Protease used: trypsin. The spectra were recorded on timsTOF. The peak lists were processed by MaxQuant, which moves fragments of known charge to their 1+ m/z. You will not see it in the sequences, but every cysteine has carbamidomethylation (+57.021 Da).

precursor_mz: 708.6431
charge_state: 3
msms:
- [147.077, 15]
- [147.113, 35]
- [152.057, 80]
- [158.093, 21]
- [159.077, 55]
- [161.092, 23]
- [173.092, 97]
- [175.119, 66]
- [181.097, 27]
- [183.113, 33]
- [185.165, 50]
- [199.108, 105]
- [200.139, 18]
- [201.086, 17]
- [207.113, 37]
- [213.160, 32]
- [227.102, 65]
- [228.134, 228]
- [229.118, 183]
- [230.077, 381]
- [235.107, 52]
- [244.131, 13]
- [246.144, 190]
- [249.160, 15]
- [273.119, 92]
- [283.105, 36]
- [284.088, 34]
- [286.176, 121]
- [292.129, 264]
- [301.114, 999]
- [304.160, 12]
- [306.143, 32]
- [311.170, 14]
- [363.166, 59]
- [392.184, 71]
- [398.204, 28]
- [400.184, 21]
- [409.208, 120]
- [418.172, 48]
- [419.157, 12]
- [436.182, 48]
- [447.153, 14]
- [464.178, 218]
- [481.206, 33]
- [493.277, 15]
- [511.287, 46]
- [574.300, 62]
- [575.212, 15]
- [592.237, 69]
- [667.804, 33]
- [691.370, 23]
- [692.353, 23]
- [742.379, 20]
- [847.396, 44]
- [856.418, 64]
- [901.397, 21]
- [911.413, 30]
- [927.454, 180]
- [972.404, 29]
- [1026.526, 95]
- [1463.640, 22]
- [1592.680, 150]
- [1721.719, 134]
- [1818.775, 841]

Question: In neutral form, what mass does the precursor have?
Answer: Multiplying (m/z − 1.00728) by 3 gives a neutral mass of 2122.907 Da.

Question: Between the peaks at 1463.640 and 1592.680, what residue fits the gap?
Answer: A gap of 129.040 fits glutamate (E), residue mass 129.043.

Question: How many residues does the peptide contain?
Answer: It has 19 residues.

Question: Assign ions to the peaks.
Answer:
| m/z | ion |
|---|---|
| 1818.775 | y16 |
| 1592.680 | y14 |
| 1721.719 | y15 |
| 175.119 | y1 |
| 574.300 | y5 |
| 159.077 | b2 |
| 847.396 | y8 |
| 667.804 | y12^2+ |
| 306.143 | b3 |
| 1463.640 | y13 |
| 158.093 | y1-NH3 |
| 400.184 | int(AEQA) |

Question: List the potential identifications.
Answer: TGFPEEESREDGTDAEQAR - 99%

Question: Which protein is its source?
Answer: Transport and Golgi organization protein 1 homolog (Mia3, Q8BI84), residues 652 to 670.

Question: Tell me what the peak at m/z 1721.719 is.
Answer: Peak m/z 1721.719 -> y15: the last 15 residues (EEESREDGTDAEQAR), charge 1+.

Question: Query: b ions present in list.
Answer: b2 and b3.